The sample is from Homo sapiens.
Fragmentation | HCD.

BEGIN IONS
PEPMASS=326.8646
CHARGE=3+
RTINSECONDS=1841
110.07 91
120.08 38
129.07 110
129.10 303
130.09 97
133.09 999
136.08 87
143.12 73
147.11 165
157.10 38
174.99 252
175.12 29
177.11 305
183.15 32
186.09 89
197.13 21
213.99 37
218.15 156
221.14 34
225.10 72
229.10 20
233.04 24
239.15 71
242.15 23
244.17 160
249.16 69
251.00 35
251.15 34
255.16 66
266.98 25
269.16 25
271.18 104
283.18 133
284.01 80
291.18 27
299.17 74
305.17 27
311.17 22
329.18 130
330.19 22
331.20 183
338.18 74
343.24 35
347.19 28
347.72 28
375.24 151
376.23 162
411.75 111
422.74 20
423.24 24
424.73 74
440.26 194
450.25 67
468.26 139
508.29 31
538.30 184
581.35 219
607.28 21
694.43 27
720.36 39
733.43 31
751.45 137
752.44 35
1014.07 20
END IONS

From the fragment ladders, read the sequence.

A neutral mass of 977.572 Da follows from the precursor at m/z 326.8646 with charge 3+.

y ladder from the C-terminus, baseline water + proton = 19.018:
y1 147.11: +128.09 = K
y2 244.17: +97.06 = P
y3 331.20: +87.03 = S
y4 468.26: +137.06 = H
y5 581.35: +113.09 = L/I
y6 694.43: +113.08 = L/I
y7 751.45: +57.02 = G
From the last y ion to the intact peptide (MH+): 227.13 = perhaps A + R, or L/I + N, or Q + V (order unknown)

Together the steps give <227.13>GLLHSPK, with each open stretch written as its mass. Any L could be I.

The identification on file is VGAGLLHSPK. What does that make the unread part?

VGA accounts for the 227.13 gap (calc. 227.127).
Calculated mass 977.566 Da; observed 977.572 Da.

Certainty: 99%
Fragment matches:
129.10 → a2
581.35 → y5
440.26 → y9^2
331.20 → y3
147.11 → y1
376.23 → y7^2
244.17 → y2
468.26 → y4
751.45 → y7
411.75 → y8^2
130.09 → y1-NH3
110.07 → immonium H
186.09 → internal GAG
338.18 → internal LHS
299.17 → internal GAGL
450.25 → y4-H2O
157.10 → b2
733.43 → y7-H2O
347.72 → y6^2
291.18 → y5^2
694.43 → y6
242.15 → internal AGL